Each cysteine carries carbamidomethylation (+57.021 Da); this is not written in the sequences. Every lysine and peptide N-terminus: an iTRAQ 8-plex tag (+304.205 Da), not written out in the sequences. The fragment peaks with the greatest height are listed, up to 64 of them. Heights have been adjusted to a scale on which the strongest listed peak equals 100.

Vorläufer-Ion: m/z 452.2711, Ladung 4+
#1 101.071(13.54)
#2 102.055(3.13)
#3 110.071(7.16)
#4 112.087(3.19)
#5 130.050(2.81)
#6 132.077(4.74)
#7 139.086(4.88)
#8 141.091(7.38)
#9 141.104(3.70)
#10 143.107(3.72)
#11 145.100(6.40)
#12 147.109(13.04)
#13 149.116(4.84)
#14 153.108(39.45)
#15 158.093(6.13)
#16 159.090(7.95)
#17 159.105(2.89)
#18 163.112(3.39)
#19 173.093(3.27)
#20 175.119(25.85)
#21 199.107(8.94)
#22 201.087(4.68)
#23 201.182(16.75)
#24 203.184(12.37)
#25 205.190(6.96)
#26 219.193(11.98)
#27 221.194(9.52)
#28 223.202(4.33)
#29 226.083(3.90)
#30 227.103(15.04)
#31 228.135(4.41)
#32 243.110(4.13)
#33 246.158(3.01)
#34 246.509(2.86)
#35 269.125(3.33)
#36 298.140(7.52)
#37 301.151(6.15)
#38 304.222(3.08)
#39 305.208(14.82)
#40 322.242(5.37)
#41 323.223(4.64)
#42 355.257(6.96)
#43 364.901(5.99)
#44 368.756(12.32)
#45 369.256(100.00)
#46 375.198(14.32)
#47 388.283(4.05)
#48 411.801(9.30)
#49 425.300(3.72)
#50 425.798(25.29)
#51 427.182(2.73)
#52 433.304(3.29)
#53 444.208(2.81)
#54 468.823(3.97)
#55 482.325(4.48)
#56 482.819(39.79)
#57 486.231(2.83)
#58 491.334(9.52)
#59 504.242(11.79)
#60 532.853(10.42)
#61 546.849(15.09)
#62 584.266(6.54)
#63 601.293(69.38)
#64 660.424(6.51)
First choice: KINQLPEAER 0.99
Formula: C65[13C]14H136N22[15N]2O23
Cleavages seen: 8 of 9
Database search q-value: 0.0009
Fragment matches:
175.119  y_1
375.198  y_3
504.242  y_4
601.293  y_5
301.151  y_5^2+
369.256  b_1^2+
425.798  b_2^2+
482.819  b_3^2+
546.849  b_4^2+
158.093  y_1-NH3
486.231  y_4-H2O
584.266  y_5-NH3
173.093  EA-CO internal
199.107  PE-CO internal
201.087  EA internal
227.103  PE internal
228.135  IN internal
243.110  NQ internal
298.140  PEA internal
427.182  PEAE internal
101.071  imm Q
102.055  imm E
112.087  imm R-NH3

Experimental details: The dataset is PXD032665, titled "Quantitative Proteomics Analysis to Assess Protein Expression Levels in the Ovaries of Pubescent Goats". The specimen is from Capra hircus. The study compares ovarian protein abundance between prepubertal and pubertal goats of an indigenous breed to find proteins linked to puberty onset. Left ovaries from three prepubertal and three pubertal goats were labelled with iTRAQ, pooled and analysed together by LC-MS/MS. The sample: strain: Anhui white goat; material: ovary; itraq mix: prepubertal and pubertal ovaries. The protease used was trypsin. Analysis was carried out on Q Exactive HF.